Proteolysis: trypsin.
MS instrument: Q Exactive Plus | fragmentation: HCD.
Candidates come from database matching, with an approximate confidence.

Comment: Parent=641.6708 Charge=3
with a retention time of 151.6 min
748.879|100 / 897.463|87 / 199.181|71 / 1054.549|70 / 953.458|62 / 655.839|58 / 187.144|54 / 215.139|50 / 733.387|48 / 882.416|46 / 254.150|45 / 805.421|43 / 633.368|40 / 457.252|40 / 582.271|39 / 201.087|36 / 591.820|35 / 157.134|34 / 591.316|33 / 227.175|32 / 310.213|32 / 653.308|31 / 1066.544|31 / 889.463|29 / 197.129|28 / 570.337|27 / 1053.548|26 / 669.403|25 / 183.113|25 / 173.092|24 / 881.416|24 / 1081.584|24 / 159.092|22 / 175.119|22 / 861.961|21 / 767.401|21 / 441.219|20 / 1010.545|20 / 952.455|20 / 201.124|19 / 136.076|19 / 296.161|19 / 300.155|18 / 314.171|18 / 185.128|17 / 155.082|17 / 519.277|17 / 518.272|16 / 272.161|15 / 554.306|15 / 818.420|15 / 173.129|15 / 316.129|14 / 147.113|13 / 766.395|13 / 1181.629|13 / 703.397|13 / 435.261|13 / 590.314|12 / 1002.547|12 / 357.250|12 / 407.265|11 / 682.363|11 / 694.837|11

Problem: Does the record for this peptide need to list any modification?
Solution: No, none to report.

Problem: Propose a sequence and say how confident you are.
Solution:
1) EALLWELEEKQLHER (0.99)

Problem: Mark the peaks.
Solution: 159.09 (Imm-W), 173.09 (a2), 175.12 (y1), 201.09 (b2), 296.16 (b3-18), 314.17 (b3), 441.22 (y3), 554.31 (y4), 591.32 (y9(2+)), 591.82 (y9(2+) M+1), 655.84 (y10(2+)), 682.36 (y5), 733.39 (b12-17(2+)), 748.88 (y11(2+)), 805.42 (y12(2+)), 861.96 (y13(2+)), 1181.63 (y9)
Probably co-isolated: ITIADLAPM[+15.9949]YR (2+), giving 215.14 (b2), 582.27 (y4), 653.31 (y5), 766.40 (y6), 881.42 (y7), 952.46 (y8)